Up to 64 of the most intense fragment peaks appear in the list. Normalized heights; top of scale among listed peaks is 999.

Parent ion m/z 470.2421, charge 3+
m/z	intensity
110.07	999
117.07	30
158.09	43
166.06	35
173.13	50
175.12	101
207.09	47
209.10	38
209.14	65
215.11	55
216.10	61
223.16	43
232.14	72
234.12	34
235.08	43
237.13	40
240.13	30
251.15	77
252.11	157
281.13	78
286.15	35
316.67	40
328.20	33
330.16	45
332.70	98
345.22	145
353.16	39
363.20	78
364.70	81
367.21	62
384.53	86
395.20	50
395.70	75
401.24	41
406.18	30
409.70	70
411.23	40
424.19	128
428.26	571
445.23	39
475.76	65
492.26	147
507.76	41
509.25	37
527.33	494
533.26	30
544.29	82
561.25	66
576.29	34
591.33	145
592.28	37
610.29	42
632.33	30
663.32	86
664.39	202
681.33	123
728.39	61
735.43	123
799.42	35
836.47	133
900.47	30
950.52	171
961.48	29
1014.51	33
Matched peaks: Imm-H 110.07; y4-CH4SO 428.26; y5-CH4SO 527.33; y6-CH4SO 664.39; y9-CH4SO 950.52; internal HN 252.11; y4 492.26; y3 345.22; y5 591.33; y8-CH4SO 836.47; internal HNTA 424.19; b7 681.33; y7-CH4SO 735.43; y1 175.12; y6-CH4SO++ 332.70; b7-H2O 663.32; y10+++ 384.53; y10-CH4SO++ 544.29; y6++ 364.70; internal LH 251.15; y2 232.14; b8++ 409.70; internal HV-CO 209.14; y9-CH4SO++ 475.76; a4 367.21; y6 728.39; internal NT 216.10; y2-NH3 215.11; b4 395.20; internal LH-CO 223.16; y1-NH3 158.09; b6 610.29; y9++ 507.76; internal HV 237.13; internal HNT 353.16; internal AH 209.10; b6-H2O 592.28; b5 509.25; y7 799.42; y10++ 576.29; y3-NH3 328.20; y9 1014.51; b3-H2O 240.13; a2 117.07; y8 900.47
Potential peptides:
1) GSLHNTAHVM(ox)LGR 99%
PTMs: oxidation on M10; Molecular formula: C58H97N21O18S; Calculated mass: 1407.7041 Da; Precursor error: +0.3 ppm; Bonds covered: 10 of 12; Precursor neutral mass: 1407.704 Da; Stretches of unproven order: G1-L3

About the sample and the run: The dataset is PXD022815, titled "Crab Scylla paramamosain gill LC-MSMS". Source species: Scylla paramamosain. The proteins underwent trypsin digestion. Data were collected with HCD fragmentation on Orbitrap Fusion Lumos.